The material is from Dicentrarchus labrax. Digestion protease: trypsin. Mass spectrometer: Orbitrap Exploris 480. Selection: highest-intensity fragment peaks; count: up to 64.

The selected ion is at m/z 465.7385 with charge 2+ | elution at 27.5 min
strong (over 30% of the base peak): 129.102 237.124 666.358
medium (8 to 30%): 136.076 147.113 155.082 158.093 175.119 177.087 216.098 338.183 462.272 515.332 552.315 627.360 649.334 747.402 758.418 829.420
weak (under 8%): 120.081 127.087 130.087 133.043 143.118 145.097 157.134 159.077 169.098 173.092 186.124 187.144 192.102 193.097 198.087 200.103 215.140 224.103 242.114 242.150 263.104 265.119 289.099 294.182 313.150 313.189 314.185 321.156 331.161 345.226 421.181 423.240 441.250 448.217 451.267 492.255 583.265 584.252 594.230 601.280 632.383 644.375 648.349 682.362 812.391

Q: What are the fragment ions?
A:
- 175.119: y1+ +R
- 338.183: y2+ +Y
- 451.267: y3+ +I
- 552.315: y4+ +T
- 666.358: y5+ +N
- 829.420: y6+ +Y
- 265.119: b2+ +TY
- 158.093: y1-NH3+
- 321.156: y2-NH3+
- 648.349: y5-H2O+
- 649.334: y5-NH3+
- 812.391: y6-NH3+
- 237.124: a2+
- 187.144: int(TI-CO)
- 198.087: int(NT-H2O)
- 215.140: int(TI)
- 216.098: int(NT)
- 136.076: Y immonium

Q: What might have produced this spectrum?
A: TYNTIYR (99%)

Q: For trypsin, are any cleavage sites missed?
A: The peptide contains none.

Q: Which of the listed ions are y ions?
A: y1, y2, y3, y4, y5 and y6.

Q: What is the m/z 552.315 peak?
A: The annotation at m/z 552.315 is y4+, which stands for the last 4 residues (TIYR), charge 1+.